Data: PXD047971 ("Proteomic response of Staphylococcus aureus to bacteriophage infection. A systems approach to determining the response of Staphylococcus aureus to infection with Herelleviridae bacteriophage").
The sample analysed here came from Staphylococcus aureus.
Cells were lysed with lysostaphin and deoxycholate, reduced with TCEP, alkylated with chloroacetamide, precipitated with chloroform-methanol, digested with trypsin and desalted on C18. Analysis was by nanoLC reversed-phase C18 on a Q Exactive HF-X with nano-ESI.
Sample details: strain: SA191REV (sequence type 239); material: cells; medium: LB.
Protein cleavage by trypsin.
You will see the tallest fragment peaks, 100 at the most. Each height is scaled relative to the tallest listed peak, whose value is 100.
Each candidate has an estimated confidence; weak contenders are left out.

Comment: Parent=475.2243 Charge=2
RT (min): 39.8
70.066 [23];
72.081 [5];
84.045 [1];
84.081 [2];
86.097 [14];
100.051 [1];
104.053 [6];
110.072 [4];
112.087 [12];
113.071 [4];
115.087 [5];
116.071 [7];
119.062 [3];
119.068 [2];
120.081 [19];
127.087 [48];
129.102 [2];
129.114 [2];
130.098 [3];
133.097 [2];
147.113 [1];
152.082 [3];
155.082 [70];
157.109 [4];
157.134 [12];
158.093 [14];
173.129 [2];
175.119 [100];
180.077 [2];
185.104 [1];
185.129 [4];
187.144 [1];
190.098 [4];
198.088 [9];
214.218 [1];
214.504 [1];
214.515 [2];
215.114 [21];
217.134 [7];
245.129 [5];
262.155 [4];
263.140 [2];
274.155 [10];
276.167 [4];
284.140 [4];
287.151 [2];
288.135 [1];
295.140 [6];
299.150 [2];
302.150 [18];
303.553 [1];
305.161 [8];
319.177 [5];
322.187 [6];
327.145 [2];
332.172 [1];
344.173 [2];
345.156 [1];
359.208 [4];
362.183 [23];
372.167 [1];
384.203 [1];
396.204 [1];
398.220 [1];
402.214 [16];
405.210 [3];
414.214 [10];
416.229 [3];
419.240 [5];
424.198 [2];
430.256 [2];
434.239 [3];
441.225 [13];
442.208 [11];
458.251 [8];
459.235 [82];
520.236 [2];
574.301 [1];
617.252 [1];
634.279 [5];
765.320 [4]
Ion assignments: 84.045 [immonium E-H2O], 86.097 [immonium L/I], 104.053 [immonium M], 112.087 [immonium R-NH3], 129.114 [immonium R], 157.109 [y1-H2O], 157.134 [a2], 158.093 [y1-NH3], 175.119 [y1], 185.129 [b2], 276.167 [y2], 405.210 [y3], 520.236 [y4], 617.252 [y5-NH3], 634.279 [y5], 765.320 [y6]
Potential peptides: {"ALMNDETR": "near certain, 99%"}
Modifications: none
Molecular formula: C37H64N12O15S
Theoretical neutral mass: 948.4335 Da
Mass error: +0.6 ppm
Share of listed intensity explained: 26%
Bonds covered: 6 of 7
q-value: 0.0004
Stretches of unproven order: A1-L2